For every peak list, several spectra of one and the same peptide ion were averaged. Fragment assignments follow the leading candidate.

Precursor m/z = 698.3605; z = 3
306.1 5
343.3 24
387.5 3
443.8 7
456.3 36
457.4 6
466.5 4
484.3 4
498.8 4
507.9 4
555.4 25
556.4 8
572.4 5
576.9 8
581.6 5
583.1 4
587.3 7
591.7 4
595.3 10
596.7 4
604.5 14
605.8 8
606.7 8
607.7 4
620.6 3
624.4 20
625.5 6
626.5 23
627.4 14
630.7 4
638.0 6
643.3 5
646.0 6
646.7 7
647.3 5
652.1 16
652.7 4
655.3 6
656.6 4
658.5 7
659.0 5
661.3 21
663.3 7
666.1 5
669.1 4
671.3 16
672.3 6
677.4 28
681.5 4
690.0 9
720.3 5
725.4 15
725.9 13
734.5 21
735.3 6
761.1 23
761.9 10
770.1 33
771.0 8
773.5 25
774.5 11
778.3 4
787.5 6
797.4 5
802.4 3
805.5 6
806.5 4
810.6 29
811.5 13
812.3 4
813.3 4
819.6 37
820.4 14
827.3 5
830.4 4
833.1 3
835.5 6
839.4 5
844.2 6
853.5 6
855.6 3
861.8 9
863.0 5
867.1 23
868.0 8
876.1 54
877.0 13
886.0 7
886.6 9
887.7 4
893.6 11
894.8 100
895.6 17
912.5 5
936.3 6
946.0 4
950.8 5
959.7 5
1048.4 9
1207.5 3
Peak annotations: 306.1: b3, 343.3: y3, 456.3: y4, 457.4: y4 isotope, 507.9: y9(2+), 555.4: y5, 556.4: y5 isotope, 572.4: y10(2+), 595.3: b10-H2O(2+), 604.5: b10(2+), 626.5: y6, 646.0: y11(2+), 652.1: b11-H2O(2+), 661.3: b11(2+), 725.4: b12-H2O(2+), 734.5: b12(2+), 761.1: b13-H2O(2+), 770.1: b13(2+), 773.5: y7, 774.5: y7 isotope, 810.6: b14-H2O(2+), 819.6: b14(2+), 867.1: b15-H2O(2+), 876.1: b15(2+), 886.6: y8, 887.7: y8 isotope, 894.8: y15(2+)
Sequences that fit:
#1 M[+15.9949]GTPFRPFEQLM[+15.9949]AVLPAR | high
PTMs: oxidation on M1 and oxidation on M12; Chemical formula: C94H149N25O25S2; Calculated mass: 2092.0598 Da; Bond coverage: 10 of 17; From protein: 5'-3' exoribonuclease 1 (exo2, P40383); Position in protein: 567-584

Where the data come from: The sample derives from Schizosaccharomyces pombe. Fragmented using CID. MS2 resolution: low (0.5 m/z tolerance).